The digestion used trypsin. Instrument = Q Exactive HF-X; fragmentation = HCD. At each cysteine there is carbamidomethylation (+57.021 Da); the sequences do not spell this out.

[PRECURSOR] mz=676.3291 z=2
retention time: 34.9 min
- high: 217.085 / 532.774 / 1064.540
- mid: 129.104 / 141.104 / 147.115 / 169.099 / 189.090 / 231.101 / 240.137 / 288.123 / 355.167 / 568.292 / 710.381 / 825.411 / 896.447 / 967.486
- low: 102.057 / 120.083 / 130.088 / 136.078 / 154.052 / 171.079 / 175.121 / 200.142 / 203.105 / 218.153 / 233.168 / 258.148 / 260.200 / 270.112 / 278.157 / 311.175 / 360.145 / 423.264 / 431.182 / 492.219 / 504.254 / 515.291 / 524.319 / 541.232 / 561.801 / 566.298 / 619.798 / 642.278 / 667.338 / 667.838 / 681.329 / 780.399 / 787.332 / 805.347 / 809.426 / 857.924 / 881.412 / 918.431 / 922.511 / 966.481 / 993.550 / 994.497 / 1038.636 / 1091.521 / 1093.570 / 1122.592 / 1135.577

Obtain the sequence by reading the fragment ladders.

The precursor has m/z 676.3291 and charge 2+, which gives a neutral mass of 1350.644 Da.

The y-ion series, read from the C-terminus, with a start of 19.018 (water plus a proton):
y1 147.115: +128.097 = K
y2 260.200: +113.085 = L/I
y3 423.264: +163.064 = Y
y4 524.319: +101.055 = T
y ion 710.381: +186.062 = a gap consistent with W, or A + D, or E + G
y ion 825.411: +115.030 = D
y ion 896.447: +71.036 = A
y ion 967.486: +71.039 = A
y ion 1064.540: +97.054 = P
y ion 1135.577: +71.037 = A
Intact peptide (MH+) less the final y ion: 216.07 = a gap consistent with D + T, or E + S

b fragments, read from the N-terminus, starting with one proton (1.007):
b2 217.085: +216.078 = a gap consistent with D + T, or E + S
b3 288.123: +71.038 = A
b ion 642.278: +354.155 = an open gap

Result: <216.078>APAAD<186.062>TYLK, incomplete where a mass is shown. L = Leu or Ile.

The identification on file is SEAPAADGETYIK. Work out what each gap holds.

SE accounts for the 216.078 gap (calc. 216.075).
GE accounts for the 186.062 gap (calc. 186.064).
Peptide mass: 1350.630 Da (calculated).

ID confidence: very strong
Ion assignments: 102.057 immonium E, 129.104 y1-H2O+, 130.088 y1-NH3+, 136.078 immonium Y, 141.104 internal-AP-CO, 147.115 y1+, 169.099 internal-AP, 189.090 a2+, 217.085 b2+, 240.137 internal-APA, 260.200 y2+, 270.112 b3-H2O+, 288.123 b3+, 311.175 internal-APAA, 355.167 internal-PAAD, 423.264 y3+, 524.319 y4+, 532.774 y10++, 541.232 internal-PAADGE, 568.292 y11++, 642.278 b7+, 710.381 y6+, 825.411 y7+, 896.447 y8+, 967.486 y9+, 1064.540 y10+, 1135.577 y11+
Likely interfering peptide: TEEALKDVYER [z=2] - 175.121 y1+, 231.101 b2+, 360.145 b3+, 431.182 b4+, 566.298 y4+, 681.329 y5+, 809.426 y6+, 922.511 y7+, 993.550 y8+, 1122.592 y9+